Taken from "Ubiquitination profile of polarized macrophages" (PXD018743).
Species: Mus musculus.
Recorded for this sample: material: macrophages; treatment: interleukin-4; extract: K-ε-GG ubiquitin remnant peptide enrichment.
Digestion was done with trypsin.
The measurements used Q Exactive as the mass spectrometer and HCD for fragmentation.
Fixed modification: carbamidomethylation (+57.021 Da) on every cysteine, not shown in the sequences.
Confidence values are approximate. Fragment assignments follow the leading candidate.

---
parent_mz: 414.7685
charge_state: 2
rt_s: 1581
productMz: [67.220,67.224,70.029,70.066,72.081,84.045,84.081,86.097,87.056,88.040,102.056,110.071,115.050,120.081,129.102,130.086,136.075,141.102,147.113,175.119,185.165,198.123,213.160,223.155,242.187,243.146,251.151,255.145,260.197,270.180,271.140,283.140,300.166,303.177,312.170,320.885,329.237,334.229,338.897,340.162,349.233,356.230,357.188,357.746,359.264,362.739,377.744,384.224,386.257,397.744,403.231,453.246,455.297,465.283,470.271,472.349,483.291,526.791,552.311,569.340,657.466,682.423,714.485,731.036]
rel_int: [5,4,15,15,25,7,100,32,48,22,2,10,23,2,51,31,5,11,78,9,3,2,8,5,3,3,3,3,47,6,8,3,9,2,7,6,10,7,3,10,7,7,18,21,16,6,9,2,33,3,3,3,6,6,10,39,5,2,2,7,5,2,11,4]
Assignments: {"y1 +K": 147.11, "y2 +I": 260.20, "y3 +V": 359.26, "y4 +L": 472.35, "y5 +K[GG]": 714.49, "y5²⁺": 357.75, "y6²⁺ +G": 386.26, "b2 +GG": 115.05, "b3 +K[GG]": 357.19, "b4 +L": 470.27, "b5 +V": 569.34, "b6 +I": 682.42, "y1-H2O": 129.10, "y1-NH3": 130.09, "y2-H2O": 242.19, "y5-NH3²⁺": 349.23, "y6-NH3²⁺": 377.74, "b3-NH3": 340.16, "b4-NH3": 453.25, "b5-NH3": 552.31, "a2": 87.06, "int. LV-CO": 185.17, "int. LV": 213.16, "int. GK[GG]": 300.17, "int. K[GG]L": 356.23, "int. K[GG]LV": 455.30, "imm V": 72.08, "imm K-NH3": 84.08, "imm L/I": 86.10}
Best hit: GGK[GG]LVIK
Probability correct: 99%
Modifications: a diglycine remnant of ubiquitin on K3 | Chemical formula: C37H69N11O10 | Calculated mass: 827.5229 Da | Explained intensity: 76% | Protein match: Cell migration-inducing and hyaluronan-binding protein (Cemip, Q8BI06) | Protein positions: 80-86 | Observed mass: 827.522 Da